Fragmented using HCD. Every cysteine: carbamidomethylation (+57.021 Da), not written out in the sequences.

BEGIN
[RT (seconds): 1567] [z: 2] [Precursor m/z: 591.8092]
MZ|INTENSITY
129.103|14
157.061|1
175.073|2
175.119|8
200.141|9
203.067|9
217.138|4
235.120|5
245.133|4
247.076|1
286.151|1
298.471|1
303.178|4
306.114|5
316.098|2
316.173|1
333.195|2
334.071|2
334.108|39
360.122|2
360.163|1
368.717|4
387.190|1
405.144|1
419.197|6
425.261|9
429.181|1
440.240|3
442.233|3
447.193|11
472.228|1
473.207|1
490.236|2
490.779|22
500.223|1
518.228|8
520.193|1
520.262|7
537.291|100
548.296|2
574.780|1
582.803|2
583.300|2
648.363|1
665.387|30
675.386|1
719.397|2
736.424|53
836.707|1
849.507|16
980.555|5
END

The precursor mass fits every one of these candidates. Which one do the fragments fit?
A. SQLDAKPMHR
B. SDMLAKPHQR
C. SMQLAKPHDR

B, namely SDMLAKPHQR. Counting the matched b and y ions gives 2 for A, 17 for B and 2 for C.

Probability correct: 0.99
Peak assignments:
537.291  y_4
736.424  y_6
334.108  b_3
665.387  y_5
490.779  y_8^2
849.507  y_7
447.193  b_4
200.141  internal-AK
203.067  b_2
425.261  y_7^2
518.228  b_5
175.119  y_1
520.262  y_4-NH3
419.197  a_4
980.555  y_8
235.120  internal-PH
306.114  a_3
245.133  internal-ML
217.138  internal-ML-CO
303.178  y_2
368.717  y_6^2
440.240  y_3
583.300  precursor-NH3^2
582.803  precursor-H2O^2
548.296  y_9^2
719.397  y_6-NH3
175.073  a_2
333.195  y_5^2
490.236  a_5
316.098  b_3-H2O
316.173  internal-MLA
500.223  b_5-H2O
648.363  y_5-NH3
360.163  internal-DML
286.151  y_2-NH3
247.076  internal-DM
429.181  b_4-H2O